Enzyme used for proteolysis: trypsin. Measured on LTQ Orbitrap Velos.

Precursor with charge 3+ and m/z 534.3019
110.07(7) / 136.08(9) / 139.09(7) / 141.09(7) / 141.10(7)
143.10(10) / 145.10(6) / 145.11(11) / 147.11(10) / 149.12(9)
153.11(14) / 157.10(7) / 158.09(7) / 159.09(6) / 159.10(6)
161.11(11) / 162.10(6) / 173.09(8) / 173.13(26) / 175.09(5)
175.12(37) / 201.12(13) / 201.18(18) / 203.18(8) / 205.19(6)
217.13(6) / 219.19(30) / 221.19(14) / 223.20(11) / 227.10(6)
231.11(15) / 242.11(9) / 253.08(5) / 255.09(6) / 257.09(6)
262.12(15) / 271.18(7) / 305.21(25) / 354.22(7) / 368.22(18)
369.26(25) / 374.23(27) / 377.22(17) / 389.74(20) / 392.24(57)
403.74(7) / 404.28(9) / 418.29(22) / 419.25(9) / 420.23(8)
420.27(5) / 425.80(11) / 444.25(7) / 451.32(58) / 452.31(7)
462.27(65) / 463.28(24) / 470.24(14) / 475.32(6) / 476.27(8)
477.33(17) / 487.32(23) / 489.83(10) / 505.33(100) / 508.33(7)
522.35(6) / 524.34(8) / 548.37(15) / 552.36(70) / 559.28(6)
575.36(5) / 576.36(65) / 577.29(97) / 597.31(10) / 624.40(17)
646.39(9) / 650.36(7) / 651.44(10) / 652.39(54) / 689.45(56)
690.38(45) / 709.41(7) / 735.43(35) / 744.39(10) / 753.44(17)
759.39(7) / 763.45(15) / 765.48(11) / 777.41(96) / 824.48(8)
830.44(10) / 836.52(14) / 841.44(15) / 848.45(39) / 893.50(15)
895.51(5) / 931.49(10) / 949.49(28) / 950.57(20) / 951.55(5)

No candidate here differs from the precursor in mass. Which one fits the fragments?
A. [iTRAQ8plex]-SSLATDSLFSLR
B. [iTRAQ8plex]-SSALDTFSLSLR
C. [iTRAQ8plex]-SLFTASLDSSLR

The answer is C.

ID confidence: 0.99
Matched peaks:
175.12 y1
462.27 y4
577.29 y5
690.38 y6
777.41 y7
848.45 y8
949.49 y9
392.24 b1
505.33 b2
652.39 b3
753.44 b4
824.48 b5
158.09 y1-17
271.18 y2-17
444.25 y4-18
559.28 y5-18
759.39 y7-18
830.44 y8-18
931.49 y9-18
487.32 b2-18
735.43 b4-18
893.50 b6-18
477.33 a2
624.40 a3
145.10 int. TA-28
173.09 int. TA
173.13 int. SL-28
201.12 int. SL